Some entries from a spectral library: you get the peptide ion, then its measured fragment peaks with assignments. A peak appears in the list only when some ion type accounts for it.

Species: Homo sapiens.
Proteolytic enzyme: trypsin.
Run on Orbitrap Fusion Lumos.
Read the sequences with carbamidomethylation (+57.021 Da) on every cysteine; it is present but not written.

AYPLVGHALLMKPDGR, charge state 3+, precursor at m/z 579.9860
175.118 11 y1
183.149 61 internal PL-CO
207.112 100 a2
211.144 52 internal PL
213.086 11 internal PD
232.140 66 y2
235.108 12 b2
266.124 10 internal GHA
310.213 14 internal PLV
332.160 9 b3
444.220 63 y4
501.954 59 y14 3+
502.288 63 y14 3+ isotope
504.292 10 internal PLVGH
569.316 24 y10 2+
572.316 23 y5
575.328 14 internal PLVGHA
597.824 41 y11 2+
647.357 82 y12 2+
703.353 41 y6
703.900 41 y13 2+
752.427 95 y14 2+
816.444 45 y7
929.523 32 y8
1000.556 37 y9
1137.613 10 y10
1194.633 18 y11
Conf.: firm

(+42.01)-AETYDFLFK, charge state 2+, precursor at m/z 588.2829
114.054 53 b1
120.080 26 immonium F
129.102 18 y1-H2O
130.086 20 y1-NH3
136.075 43 immonium Y
147.112 46 y1
203.102 9 internal ET-CO
213.086 19 internal ET-H2O
231.097 9 internal ET
233.165 8 internal FL-CO
237.123 17 internal TY-CO
243.097 38 b2
261.160 9 internal FL
263.102 11 internal DF
265.118 6 internal TY
276.170 10 y2-H2O
279.097 16 internal YD
294.181 100 y2
326.135 25 b3-H2O
344.146 21 b3
376.186 17 internal DFL
380.145 22 internal TYD
407.265 37 y3
426.167 21 internal YDF
489.195 7 b4-H2O
527.215 11 internal TYDF
539.250 7 internal YDFL
554.333 46 y4
604.227 13 b5-H2O
669.361 82 y5
832.422 78 y6
933.469 75 y7
1044.497 20 y8-H2O
1062.507 13 y8
Conf.: firm

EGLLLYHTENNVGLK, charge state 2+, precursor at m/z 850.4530
147.113 36 y1
187.072 30 b2
300.157 66 b3
317.218 76 y3
526.321 31 b5
874.472 46 y8
1011.517 100 y9
1174.578 95 y10
1287.665 35 y11
Conf.: firm

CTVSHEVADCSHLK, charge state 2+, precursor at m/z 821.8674
147.113 11 y1
262.086 10 b2
343.143 100 b3-H2O
456.227 60 y8-H2O 2+
644.321 9 y5
692.279 9 b12 2+
714.283 7 b6
812.872 8 p-H2O 2+
813.363 19 b7
830.378 12 y7
929.441 12 y8
999.420 7 b9
1058.482 10 y9
1195.562 9 y10
1246.475 6 b11
1282.580 10 y11
Conf.: firm

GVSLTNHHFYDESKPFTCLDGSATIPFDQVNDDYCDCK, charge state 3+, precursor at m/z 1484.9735
307.143 34 y2
422.168 6 y3
582.199 14 y4
709.363 17 b7
734.321 14 internal PFTCLD
745.264 24 y5
808.371 6 b14 2+
818.421 6 a8
846.421 16 b8
860.291 22 y6
930.433 6 b16 2+
975.321 11 y7
993.483 14 b9
1089.360 34 y8
1156.559 6 b10
1175.034 17 b20 2+
1175.533 35 b20 2+ isotope
1188.435 10 y9
1247.078 7 b22 2+
1271.574 26 b11
1282.573 9 b23 2+
1299.452 10 y10-NH3
1316.503 16 y10
1324.091 19 b24-H2O 2+
1324.595 39 b24-NH3 2+
1333.097 14 b24 2+
1372.618 9 a12
1380.634 24 b25-H2O 2+
1389.641 36 b25 2+
1400.619 13 b12
1431.517 6 y11
1469.649 5 b13-H2O
1615.743 29 b14
1657.629 7 y13-H2O
1658.612 14 y13-NH3
1675.630 100 y13
Conf.: firm